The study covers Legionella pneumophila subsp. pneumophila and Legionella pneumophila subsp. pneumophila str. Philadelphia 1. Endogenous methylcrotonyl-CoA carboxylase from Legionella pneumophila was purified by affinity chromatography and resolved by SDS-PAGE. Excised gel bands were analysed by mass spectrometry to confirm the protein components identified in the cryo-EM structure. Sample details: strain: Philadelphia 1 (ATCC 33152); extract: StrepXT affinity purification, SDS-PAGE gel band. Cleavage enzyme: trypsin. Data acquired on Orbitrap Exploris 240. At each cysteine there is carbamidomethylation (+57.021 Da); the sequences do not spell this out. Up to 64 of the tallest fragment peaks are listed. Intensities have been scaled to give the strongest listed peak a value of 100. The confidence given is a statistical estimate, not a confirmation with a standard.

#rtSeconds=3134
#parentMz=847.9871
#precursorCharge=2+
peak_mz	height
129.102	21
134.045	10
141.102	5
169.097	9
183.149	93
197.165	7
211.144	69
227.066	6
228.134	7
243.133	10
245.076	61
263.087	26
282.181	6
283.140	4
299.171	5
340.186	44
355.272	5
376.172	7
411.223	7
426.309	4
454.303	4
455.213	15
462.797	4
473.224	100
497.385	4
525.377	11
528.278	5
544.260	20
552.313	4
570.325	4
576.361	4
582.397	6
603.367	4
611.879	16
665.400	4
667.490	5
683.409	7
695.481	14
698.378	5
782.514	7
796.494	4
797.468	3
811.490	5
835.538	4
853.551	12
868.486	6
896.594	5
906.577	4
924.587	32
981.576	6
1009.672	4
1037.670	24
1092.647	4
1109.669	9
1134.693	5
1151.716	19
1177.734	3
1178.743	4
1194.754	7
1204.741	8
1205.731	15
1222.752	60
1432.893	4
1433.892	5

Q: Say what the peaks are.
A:
mz,ion
134.045,y1
141.102,internal-AP-CO
169.097,internal-AP
183.149,internal-PI-CO
211.144,internal-PI
228.134,internal-LN
243.133,internal-IE
245.076,y2-H2O
263.087,y2
282.181,internal-API
283.140,internal-NAP
299.171,internal-ALN
340.186,internal-PIE
355.272,b3
376.172,y3
411.223,internal-APIE
455.213,y4-H2O
462.797,b10++
473.224,y4
525.377,b5
544.260,y5
576.361,b12++
582.397,b6
603.367,b13-NH3++
611.879,b13++
667.490,a7
695.481,b7
782.514,b8
835.538,b9-H2O
853.551,b9
896.594,a10
906.577,b10-H2O
924.587,b10
1009.672,a11
1037.670,b11
1134.693,b12-NH3
1151.716,b12
1194.754,a13
1204.741,b13-H2O
1205.731,b13-NH3
1222.752,b13
1432.893,b15
1433.892,b15 isotope

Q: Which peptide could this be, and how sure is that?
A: KILGLGLSAALNAPIED
Est. probability: 99%